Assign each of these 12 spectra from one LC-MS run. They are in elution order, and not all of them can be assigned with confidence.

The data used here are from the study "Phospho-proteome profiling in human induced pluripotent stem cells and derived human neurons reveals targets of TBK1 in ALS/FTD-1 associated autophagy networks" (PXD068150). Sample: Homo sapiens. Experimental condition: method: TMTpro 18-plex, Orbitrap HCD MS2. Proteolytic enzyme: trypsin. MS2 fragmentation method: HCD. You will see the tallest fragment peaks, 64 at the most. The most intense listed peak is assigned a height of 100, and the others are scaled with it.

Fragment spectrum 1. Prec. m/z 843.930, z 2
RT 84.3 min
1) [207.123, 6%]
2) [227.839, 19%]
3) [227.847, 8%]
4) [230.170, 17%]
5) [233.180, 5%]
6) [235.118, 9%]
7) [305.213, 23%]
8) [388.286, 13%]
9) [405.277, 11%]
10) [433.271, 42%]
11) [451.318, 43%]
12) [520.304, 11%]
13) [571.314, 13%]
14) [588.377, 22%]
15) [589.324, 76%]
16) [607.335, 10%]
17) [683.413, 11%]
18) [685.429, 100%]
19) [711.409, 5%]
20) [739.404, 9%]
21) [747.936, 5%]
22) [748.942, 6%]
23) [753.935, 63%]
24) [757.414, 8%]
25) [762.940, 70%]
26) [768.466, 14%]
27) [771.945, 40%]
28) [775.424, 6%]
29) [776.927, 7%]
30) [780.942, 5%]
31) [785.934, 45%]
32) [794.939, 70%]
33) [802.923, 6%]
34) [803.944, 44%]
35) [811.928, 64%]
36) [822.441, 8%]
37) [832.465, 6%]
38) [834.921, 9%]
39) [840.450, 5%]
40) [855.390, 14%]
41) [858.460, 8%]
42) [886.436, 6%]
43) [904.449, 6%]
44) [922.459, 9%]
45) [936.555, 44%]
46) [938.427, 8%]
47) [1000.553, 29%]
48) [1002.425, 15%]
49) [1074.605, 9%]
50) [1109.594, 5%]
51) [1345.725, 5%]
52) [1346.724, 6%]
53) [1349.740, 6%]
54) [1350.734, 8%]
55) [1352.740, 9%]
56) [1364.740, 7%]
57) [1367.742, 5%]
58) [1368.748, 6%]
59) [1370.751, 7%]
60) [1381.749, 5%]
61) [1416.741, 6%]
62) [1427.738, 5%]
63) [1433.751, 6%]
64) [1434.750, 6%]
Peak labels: 451.318 y1, 588.377 y2, 685.429 y3, 832.465 y4, 1000.553 y6, 433.271 b1, 520.304 b2, 855.390 b5, 1002.425 b6, 768.466 y4-CH4SO, 936.555 y6-CH4SO, 589.324 b3-H3PO4, 757.414 b5-H3PO4, 904.449 b6-H3PO4, 938.427 b6-CH4SO, 405.277 a1, 794.939 parent-H3PO4++, 811.928 parent-CH4SO++, 834.921 parent-H2O++, 305.213 intact tag
Top candidate: (+304.21)-QSS(+79.97)PAM(+15.99)PHK(+304.21) (secure)

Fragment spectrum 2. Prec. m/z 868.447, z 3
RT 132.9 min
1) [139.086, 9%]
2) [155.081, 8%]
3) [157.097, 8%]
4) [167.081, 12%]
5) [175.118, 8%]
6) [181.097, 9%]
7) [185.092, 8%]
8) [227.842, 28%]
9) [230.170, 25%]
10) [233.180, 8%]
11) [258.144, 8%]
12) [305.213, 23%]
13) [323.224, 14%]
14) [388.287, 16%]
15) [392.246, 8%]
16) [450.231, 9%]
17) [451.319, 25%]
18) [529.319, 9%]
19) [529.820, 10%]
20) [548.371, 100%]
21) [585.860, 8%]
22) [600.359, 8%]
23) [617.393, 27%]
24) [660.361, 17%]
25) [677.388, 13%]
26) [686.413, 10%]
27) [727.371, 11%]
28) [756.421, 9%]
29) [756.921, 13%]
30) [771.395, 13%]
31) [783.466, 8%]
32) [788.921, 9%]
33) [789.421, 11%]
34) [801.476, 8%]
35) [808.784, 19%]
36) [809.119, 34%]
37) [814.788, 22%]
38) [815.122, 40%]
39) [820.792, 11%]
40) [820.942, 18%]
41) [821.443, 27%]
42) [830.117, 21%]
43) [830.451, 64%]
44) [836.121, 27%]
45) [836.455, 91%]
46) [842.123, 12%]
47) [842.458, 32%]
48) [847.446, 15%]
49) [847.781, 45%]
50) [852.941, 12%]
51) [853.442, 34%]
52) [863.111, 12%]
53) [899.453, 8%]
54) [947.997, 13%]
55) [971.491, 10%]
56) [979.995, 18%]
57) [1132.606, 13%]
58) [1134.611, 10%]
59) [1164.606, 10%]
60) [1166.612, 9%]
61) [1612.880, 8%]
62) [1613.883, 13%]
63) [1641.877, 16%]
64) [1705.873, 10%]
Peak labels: 451.319 y1, 548.371 y2, 899.453 y5, 450.231 y5++, 392.246 b1, 677.388 b3, 852.941 b12++, 617.393 y3-H3PO4, 801.476 y5-H3PO4, 660.361 b3-NH3, 305.213 intact tag
Top candidate: (+304.21)-SERPPTILM(+15.99)TEEPSS(+79.97)PK(+304.21) (probable)

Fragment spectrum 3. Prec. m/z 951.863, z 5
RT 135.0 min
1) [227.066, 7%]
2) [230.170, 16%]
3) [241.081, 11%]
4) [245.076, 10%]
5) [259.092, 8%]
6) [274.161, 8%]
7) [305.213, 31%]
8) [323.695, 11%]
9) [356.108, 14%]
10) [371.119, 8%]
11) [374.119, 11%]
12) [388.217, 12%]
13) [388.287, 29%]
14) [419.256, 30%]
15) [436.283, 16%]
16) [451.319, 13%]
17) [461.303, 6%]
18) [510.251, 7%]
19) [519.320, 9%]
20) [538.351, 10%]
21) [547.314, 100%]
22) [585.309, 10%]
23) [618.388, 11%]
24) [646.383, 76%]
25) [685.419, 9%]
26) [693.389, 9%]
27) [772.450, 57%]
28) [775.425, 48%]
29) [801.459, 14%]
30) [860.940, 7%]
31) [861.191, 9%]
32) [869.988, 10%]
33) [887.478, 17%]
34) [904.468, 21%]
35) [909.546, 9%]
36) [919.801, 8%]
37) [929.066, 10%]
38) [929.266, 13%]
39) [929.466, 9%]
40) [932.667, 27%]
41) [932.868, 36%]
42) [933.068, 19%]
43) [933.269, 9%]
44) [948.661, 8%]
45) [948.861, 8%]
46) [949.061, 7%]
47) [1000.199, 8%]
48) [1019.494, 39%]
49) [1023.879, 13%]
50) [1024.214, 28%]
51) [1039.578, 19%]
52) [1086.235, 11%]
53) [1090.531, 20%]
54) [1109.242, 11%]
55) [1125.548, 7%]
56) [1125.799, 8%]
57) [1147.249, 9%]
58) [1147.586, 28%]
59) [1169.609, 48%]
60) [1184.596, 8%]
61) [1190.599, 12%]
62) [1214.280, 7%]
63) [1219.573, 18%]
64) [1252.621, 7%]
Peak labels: 451.319 y1, 538.351 y2, 685.419 y3, 772.450 y4, 419.256 b1, 547.314 b2, 646.383 b3, 775.425 b4, 904.468 b5, 1019.494 b6, 1090.531 b7, 1219.573 b8, 519.320 a2, 618.388 a3, 227.066 internal ED-H2O, 241.081 internal EE-H2O, 245.076 internal ED, 259.092 internal EE, 356.108 internal EED-H2O, 374.119 internal EED, 909.546 internal PEIHK(+304.21), 305.213 intact tag
Top candidate: (+304.21)-NQVEEDAEDS(+79.97)GEADDEEK(+304.21)PEIHK(+304.21)PGQNSFSK(+304.21) (probable); (+304.21)-NQVEEDAEDSGEADDEEK(+304.21)PEIHK(+304.21)PGQNS(+79.97)FSK(+304.21) (outside chance)
Same sequence; the site is what is uncertain.

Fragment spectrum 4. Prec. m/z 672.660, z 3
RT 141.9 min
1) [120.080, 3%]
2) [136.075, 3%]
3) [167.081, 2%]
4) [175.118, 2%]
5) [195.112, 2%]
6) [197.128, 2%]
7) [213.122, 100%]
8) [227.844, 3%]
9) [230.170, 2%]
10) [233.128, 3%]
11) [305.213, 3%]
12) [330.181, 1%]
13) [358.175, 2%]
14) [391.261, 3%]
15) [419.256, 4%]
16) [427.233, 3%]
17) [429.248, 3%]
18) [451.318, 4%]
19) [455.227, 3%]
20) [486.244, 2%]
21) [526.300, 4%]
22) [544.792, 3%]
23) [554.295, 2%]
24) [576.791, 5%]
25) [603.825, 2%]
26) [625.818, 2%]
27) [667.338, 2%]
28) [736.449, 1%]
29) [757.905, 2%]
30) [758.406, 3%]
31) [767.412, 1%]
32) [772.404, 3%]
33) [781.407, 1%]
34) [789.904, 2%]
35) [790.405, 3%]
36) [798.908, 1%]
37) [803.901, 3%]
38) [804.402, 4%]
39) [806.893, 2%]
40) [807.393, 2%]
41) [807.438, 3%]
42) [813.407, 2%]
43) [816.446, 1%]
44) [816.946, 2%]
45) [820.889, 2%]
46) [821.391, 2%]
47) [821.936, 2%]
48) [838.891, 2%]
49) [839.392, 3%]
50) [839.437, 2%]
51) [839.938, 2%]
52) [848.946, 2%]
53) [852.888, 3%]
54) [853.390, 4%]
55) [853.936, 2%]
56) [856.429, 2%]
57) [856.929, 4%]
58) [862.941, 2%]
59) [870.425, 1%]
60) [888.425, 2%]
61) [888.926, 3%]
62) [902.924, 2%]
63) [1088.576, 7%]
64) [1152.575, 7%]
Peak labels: 213.122 y2, 419.256 b1, 667.338 b3, 852.888 b11++, 195.112 y2-H2O, 1152.575 b7-H3PO4, 576.791 b7-H3PO4++, 803.901 b11-H3PO4++, 391.261 a1, 197.128 internal VP, 358.175 internal PPY, 455.227 internal PPPY, 554.295 internal PPPYV, 136.075 Y immonium, 305.213 intact tag, 804.402 b11-H3PO4++ isotope, 853.390 b11++ isotope
Top candidate: (+304.21)-NM(+15.99)TPYRS(+79.97)PPPYVPP (favoured); (+304.21)-NM(+15.99)T(+79.97)PYRSPPPYVPP (outside chance)
Same sequence; the site is what is uncertain.

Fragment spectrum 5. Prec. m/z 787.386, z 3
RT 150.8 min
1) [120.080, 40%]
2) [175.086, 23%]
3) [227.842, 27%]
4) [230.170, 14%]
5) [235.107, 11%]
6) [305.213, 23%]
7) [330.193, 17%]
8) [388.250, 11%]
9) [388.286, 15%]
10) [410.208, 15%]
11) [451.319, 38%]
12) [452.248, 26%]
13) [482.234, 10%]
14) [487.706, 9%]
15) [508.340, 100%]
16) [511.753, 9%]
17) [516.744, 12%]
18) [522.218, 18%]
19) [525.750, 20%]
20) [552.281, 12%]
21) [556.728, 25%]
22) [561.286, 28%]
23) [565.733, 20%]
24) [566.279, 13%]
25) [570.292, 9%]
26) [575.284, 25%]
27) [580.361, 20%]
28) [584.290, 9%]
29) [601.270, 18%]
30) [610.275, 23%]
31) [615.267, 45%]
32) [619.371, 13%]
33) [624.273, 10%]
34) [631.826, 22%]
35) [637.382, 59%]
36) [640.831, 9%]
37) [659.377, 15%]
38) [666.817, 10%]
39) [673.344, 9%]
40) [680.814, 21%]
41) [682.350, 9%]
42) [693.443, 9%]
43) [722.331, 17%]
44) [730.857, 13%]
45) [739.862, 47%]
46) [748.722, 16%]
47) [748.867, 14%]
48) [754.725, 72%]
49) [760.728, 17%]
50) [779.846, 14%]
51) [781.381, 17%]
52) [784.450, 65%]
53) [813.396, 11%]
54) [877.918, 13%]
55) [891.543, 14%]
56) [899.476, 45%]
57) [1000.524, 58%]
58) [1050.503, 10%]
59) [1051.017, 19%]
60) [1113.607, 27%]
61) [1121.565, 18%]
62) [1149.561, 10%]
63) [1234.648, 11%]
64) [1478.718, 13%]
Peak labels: 451.319 y1, 508.340 y2, 637.382 y3, 784.450 y4, 899.476 y5, 1000.524 y6, 1113.607 y7, 487.706 b5++, 624.273 b8++, 680.814 b9++, 619.371 y3-H2O, 659.377 b3-H3PO4, 330.193 b3-H3PO4++, 410.208 b4-H3PO4++, 482.234 b6-H3PO4++, 522.218 b6-H2O++, 525.750 b7-H3PO4++, 565.733 b7-H2O++, 1149.561 b8-H3PO4, 575.284 b8-H3PO4++, 615.267 b8-H2O++, 631.826 b9-H3PO4++, 682.350 b10-H3PO4++, 722.331 b10-H2O++, 1478.718 b11-H3PO4, 739.862 b11-H3PO4++, 779.846 b11-H2O++, 813.396 b12-H3PO4++, 877.918 b13-H3PO4++, 754.725 parent-H3PO4+++, 781.381 parent-H2O+++, 120.080 F immonium, 305.213 intact tag
Top candidate: (+304.21)-RES(+79.97)C(+57.02)GSSVLTDFEGK(+304.21) (secure)

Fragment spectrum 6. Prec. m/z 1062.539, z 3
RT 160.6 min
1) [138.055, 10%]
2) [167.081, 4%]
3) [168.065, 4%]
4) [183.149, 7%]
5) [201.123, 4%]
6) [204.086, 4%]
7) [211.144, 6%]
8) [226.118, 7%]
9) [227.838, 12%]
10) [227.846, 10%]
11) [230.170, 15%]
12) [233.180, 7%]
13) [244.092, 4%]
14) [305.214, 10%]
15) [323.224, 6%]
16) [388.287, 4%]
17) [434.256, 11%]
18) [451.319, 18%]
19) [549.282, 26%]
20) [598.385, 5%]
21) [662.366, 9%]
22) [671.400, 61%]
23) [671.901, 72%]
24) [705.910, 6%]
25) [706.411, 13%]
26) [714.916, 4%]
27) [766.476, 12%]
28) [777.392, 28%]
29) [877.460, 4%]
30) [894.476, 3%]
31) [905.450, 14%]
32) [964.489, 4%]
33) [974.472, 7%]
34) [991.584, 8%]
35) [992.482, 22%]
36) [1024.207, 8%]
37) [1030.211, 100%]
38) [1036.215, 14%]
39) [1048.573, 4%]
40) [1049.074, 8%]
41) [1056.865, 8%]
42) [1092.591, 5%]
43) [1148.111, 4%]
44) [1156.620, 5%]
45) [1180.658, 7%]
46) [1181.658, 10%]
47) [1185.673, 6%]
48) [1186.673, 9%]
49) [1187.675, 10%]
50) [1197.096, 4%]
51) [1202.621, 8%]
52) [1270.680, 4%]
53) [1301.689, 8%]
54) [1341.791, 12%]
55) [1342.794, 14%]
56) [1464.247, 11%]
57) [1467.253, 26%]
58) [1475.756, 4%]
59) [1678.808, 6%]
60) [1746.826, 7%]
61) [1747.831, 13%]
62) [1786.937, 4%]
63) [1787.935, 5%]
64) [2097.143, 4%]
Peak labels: 451.319 y1, 598.385 y2, 766.476 y4, 991.584 y6, 1341.791 y9, 671.400 y9++, 434.256 b1, 549.282 b2, 662.366 b3, 777.392 b4, 905.450 b5, 992.482 b6, 1202.621 b8, 1301.689 b9, 1475.756 b11, 705.910 y10-H3PO4++, 1786.937 y14-H3PO4, 1048.573 y17-H3PO4++, 974.472 b6-H2O, 1746.826 b14-H3PO4, 877.460 a5, 964.489 a6, 1056.865 parent-NH3+++, 305.214 intact tag, 671.901 y9++ isotope, 1049.074 y17-H3PO4++ isotope, 1342.794 y9 isotope, 1747.831 b14-H3PO4 isotope, 1787.935 y14-H3PO4 isotope
Top candidate: (+304.21)-EDLDQSPLVSSSDS(+79.97)PPRPQPAFK(+304.21) (probable); (+304.21)-EDLDQSPLVSSS(+79.97)DSPPRPQPAFK(+304.21) (outside chance)
Same sequence; the site is what is uncertain.

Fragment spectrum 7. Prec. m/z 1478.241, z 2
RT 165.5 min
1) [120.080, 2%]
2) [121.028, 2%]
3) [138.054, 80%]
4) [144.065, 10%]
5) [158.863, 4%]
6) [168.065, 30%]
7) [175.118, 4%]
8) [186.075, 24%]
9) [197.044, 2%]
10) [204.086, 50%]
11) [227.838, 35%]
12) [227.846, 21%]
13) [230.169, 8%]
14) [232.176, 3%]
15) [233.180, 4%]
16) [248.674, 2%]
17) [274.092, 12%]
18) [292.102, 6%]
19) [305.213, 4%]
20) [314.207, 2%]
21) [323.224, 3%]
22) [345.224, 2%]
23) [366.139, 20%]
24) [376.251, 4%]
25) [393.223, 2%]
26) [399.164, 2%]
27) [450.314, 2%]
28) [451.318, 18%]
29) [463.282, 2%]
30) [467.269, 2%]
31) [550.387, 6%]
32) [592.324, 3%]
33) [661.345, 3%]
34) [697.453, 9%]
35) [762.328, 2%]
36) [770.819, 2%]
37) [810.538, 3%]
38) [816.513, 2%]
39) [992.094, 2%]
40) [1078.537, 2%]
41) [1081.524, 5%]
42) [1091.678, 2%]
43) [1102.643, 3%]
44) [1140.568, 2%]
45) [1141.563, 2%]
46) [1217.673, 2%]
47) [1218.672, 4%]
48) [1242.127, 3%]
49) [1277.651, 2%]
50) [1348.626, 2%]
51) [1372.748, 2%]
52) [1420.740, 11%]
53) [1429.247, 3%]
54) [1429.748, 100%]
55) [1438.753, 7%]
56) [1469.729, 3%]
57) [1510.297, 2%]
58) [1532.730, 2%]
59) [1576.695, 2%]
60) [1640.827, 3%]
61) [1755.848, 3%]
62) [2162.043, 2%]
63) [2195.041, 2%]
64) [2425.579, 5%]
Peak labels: 451.318 y1, 550.387 y2, 697.453 y3, 810.538 y4, 1102.643 y6, 1217.673 y7, 376.251 b1, 463.282 b2, 592.324 b3, 661.345 b4-H3PO4, 1640.827 b10-H3PO4, 1755.848 b11-H3PO4, 1429.247 parent-H3PO4++, 1469.729 parent-NH3++, 120.080 F immonium, 305.213 intact tag, 1218.672 y7 isotope
Top candidate: (+304.21)-ASES(+79.97)SSEEK(+304.21)DDYEIFVK(+304.21) (uncertain); (+304.21)-ASESS(+79.97)SEEK(+304.21)DDYEIFVK(+304.21) (outside chance); (+304.21)-ASESSS(+79.97)EEK(+304.21)DDYEIFVK(+304.21) (outside chance)
Same sequence; the site is what is uncertain.

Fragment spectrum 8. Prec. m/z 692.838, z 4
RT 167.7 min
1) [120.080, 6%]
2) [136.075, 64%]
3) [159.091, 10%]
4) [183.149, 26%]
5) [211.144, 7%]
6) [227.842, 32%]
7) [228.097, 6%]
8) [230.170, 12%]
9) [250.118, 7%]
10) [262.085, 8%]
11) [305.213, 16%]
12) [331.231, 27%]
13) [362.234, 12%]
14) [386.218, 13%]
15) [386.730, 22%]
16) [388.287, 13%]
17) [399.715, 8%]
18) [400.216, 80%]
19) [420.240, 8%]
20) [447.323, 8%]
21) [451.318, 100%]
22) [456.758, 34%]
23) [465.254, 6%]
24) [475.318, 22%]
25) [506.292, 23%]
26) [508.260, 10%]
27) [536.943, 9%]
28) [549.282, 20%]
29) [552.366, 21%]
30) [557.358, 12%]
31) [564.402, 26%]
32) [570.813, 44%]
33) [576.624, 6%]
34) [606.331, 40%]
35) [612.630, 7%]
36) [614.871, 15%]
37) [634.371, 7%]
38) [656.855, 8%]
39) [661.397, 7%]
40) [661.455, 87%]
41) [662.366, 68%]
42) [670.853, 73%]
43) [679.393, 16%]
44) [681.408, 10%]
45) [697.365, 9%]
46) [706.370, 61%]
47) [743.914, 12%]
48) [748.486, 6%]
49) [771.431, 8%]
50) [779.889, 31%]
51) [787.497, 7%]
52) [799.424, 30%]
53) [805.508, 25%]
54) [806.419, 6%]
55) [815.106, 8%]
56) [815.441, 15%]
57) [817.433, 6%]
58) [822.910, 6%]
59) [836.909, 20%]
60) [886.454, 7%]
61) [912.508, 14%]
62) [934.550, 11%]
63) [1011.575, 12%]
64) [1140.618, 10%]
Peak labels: 451.318 y1, 552.366 y2, 681.408 y3, 557.358 y4++, 614.871 y5++, 679.393 y6++, 743.914 y7++, 362.234 b1, 475.318 b2, 661.397 b3, 447.323 a2, 159.091 W immonium, 305.213 intact tag
Top candidate: (+304.21)-GLWS(+79.97)TDS(+79.97)AEEDK(+304.21)ETK(+304.21) (uncertain); (+304.21)-GLWS(+79.97)T(+79.97)DSAEEDK(+304.21)ETK(+304.21) (outside chance); (+304.21)-GLWST(+79.97)DS(+79.97)AEEDK(+304.21)ETK(+304.21) (outside chance)
Same sequence; the site is what is uncertain.

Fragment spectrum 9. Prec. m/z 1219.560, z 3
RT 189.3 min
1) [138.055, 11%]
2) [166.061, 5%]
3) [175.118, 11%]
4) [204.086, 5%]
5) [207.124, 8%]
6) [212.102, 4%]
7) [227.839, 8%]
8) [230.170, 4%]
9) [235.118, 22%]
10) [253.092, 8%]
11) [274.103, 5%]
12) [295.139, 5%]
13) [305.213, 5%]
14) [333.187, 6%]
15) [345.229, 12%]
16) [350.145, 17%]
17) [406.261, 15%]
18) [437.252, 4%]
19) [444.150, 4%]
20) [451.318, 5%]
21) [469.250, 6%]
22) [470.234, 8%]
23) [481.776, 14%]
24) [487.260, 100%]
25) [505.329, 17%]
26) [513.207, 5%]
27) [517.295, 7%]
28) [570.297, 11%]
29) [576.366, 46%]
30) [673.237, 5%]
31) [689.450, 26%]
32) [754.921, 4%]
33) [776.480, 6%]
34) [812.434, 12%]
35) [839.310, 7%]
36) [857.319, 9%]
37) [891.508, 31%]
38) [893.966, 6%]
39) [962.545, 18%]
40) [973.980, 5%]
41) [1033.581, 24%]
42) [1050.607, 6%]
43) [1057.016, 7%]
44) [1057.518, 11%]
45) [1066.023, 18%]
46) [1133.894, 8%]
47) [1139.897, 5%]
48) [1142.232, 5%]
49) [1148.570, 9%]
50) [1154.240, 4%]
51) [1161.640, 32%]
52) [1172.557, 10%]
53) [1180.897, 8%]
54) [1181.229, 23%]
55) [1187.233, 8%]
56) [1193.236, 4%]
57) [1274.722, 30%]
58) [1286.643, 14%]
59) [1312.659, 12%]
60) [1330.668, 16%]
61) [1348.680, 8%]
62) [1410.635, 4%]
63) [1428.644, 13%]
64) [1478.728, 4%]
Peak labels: 175.118 y1, 333.187 y3, 487.260 y5, 1428.644 y14, 406.261 b1, 505.329 b2, 576.366 b3, 689.450 b4, 776.480 b5, 891.508 b6, 962.545 b7, 1033.581 b8, 1161.640 b9, 1274.722 b10, 754.921 b12++, 812.434 b13++, 893.966 b14++, 973.980 b15++, 469.250 y5-H2O, 470.234 y5-NH3, 570.297 y6-H3PO4, 1330.668 y14-H3PO4, 1410.635 y14-H2O, 1066.023 b17-H3PO4++, 207.124 internal PH-CO, 212.102 internal PGG, 235.118 internal PH, 253.092 internal HD, 274.103 internal SDA, 350.145 internal PHD, 513.207 internal PHDY, 673.237 internal PHDYC(+57.02), 305.213 intact tag
Top candidate: (+304.21)-TVAISDAAQLPHDYC(+57.02)TT(+79.97)PGGTLFSTT(+79.97)PGGTR (probable)

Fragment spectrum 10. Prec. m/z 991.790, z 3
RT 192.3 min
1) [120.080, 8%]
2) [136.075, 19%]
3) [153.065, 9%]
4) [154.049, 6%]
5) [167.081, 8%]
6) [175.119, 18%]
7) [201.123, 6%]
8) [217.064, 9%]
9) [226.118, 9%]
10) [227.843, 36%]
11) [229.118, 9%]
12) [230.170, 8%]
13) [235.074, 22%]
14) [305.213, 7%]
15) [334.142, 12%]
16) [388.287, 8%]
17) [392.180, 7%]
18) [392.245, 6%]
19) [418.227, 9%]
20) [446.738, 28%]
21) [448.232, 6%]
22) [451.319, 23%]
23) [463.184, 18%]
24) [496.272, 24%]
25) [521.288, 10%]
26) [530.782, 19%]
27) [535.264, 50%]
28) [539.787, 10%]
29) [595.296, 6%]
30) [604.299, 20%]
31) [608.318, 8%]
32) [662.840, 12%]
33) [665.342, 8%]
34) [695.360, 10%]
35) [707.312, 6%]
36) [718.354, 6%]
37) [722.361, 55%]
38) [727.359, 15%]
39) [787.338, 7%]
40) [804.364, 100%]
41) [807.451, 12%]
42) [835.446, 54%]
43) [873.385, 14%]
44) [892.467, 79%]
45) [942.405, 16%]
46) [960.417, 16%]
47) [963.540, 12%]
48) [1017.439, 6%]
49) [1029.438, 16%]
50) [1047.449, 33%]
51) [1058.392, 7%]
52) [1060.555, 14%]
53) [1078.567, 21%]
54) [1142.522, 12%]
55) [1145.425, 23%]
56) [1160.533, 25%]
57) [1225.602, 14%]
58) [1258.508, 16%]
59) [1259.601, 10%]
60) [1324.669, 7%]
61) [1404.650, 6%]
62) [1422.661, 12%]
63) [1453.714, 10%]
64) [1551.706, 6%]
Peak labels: 175.119 y1, 448.232 y3, 535.264 y4, 707.312 y6, 804.364 y7, 1058.392 y9, 1145.425 y10, 1258.508 y11, 392.245 b1, 521.288 b2, 608.318 b3, 665.342 b4, 722.361 b5, 835.446 b6, 892.467 b7, 1078.567 b9, 1225.602 b10, 1324.669 b11, 1453.714 b12, 787.338 y7-NH3, 873.385 y8-H3PO4, 960.417 y9-H3PO4, 1047.449 y10-H3PO4, 1160.533 y11-H3PO4, 1259.601 y12-H3PO4, 1422.661 y13-H3PO4, 1551.706 y14-H3PO4, 1060.555 b9-H2O, 807.451 a6, 201.123 internal LS, 217.064 internal SM(+15.99)-H2O, 229.118 internal VE, 235.074 internal SM(+15.99), 334.142 internal VSM(+15.99), 392.180 internal VEY, 463.184 internal SM(+15.99)VE, 136.075 Y immonium, 305.213 intact tag
Top candidate: (+304.21)-SESGGLGVSM(+15.99)VEYVLSSS(+79.97)PGDSC(+57.02)LR (secure)

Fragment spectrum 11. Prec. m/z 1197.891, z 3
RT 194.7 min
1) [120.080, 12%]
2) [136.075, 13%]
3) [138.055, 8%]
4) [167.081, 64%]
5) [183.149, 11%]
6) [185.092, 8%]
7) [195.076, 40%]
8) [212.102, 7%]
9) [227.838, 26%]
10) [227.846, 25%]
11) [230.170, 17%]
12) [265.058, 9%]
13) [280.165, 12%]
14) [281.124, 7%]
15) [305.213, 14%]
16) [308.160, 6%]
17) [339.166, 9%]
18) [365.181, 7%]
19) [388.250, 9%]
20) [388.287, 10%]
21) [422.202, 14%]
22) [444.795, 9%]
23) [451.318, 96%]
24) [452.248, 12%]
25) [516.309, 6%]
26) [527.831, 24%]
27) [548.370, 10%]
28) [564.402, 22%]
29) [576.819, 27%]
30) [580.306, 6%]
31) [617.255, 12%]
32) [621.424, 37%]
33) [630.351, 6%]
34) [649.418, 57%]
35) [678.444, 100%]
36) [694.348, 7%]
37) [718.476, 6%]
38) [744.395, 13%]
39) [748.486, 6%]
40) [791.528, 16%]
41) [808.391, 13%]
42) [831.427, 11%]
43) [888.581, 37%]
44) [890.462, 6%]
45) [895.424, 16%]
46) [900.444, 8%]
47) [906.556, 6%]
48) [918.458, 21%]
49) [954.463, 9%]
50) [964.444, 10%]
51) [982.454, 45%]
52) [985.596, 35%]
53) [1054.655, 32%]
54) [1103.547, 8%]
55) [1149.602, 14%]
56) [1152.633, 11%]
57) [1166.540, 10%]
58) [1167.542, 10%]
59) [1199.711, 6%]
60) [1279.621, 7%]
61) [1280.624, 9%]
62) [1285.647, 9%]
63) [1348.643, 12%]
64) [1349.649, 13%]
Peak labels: 451.318 y1, 564.402 y2, 621.424 y3, 678.444 y4, 791.528 y5, 888.581 y6, 444.795 y6++, 1152.633 y8, 576.819 y8++, 452.248 b1, 580.306 b2, 694.348 b3, 808.391 b4, 895.424 b5, 982.454 b6, 1166.540 b8, 1279.621 b9, 1054.655 y8-H3PO4, 527.831 y8-H3PO4++, 516.309 b2-CH4SO, 630.351 b3-CH4SO, 744.395 b4-CH4SO, 831.427 b5-CH4SO, 918.458 b6-CH4SO, 964.444 b6-H2O, 1348.643 b10-H3PO4, 954.463 a6, 167.081 internal SP-H2O, 185.092 internal SP, 212.102 internal PN, 265.058 internal S(+79.97)P, 120.080 F immonium, 305.213 intact tag, 1167.542 b8 isotope, 1280.624 b9 isotope, 1349.649 b10-H3PO4 isotope
Top candidate: (+304.21)-M(+15.99)QNNSSPSIS(+79.97)PNTSFTSDGSPS(+79.97)PLGGIK(+304.21) (uncertain); (+304.21)-M(+15.99)QNNSSPSISPNTSFTSDGS(+79.97)PS(+79.97)PLGGIK(+304.21) (outside chance); (+304.21)-M(+15.99)QNNSSPSISPNTSFTS(+79.97)DGSPS(+79.97)PLGGIK(+304.21) (outside chance)
Same sequence; the site is what is uncertain.

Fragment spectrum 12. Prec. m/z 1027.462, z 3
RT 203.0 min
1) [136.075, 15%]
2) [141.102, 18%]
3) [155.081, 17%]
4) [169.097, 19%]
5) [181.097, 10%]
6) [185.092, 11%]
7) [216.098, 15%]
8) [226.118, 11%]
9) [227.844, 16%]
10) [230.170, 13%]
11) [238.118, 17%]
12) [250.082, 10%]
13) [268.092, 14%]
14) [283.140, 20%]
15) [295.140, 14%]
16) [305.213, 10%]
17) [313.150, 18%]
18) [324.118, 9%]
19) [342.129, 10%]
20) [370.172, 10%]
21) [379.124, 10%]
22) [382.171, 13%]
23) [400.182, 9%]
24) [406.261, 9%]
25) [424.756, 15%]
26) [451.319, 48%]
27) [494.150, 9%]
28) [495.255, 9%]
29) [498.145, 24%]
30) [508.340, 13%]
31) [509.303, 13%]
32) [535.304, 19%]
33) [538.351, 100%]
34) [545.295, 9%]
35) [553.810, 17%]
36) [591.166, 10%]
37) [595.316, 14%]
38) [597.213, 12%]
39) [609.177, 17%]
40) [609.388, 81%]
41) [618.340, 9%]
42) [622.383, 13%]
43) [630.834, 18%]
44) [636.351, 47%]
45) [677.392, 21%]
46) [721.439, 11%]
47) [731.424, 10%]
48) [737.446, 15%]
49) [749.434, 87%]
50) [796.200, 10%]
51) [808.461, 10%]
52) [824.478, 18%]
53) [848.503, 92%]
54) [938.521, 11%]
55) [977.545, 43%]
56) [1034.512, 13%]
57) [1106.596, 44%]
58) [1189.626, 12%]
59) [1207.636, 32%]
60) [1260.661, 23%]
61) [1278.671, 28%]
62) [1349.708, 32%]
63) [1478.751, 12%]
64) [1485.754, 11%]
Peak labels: 451.319 y1, 508.340 y2, 622.383 y3, 808.461 y4, 509.303 b2, 677.392 b4, 136.075 Y immonium, 305.213 intact tag
Top candidate: (+304.21)-GFPAPS(+79.97)QS(+79.97)STSDEEPGAYWNGK(+304.21) (outside chance); (+304.21)-GFPAPS(+79.97)QSS(+79.97)TSDEEPGAYWNGK(+304.21) (outside chance); (+304.21)-GFPAPS(+79.97)QSSTS(+79.97)DEEPGAYWNGK(+304.21) (outside chance); (+304.21)-GFPAPS(+79.97)QSST(+79.97)SDEEPGAYWNGK(+304.21) (outside chance)
Same sequence; the site is what is uncertain.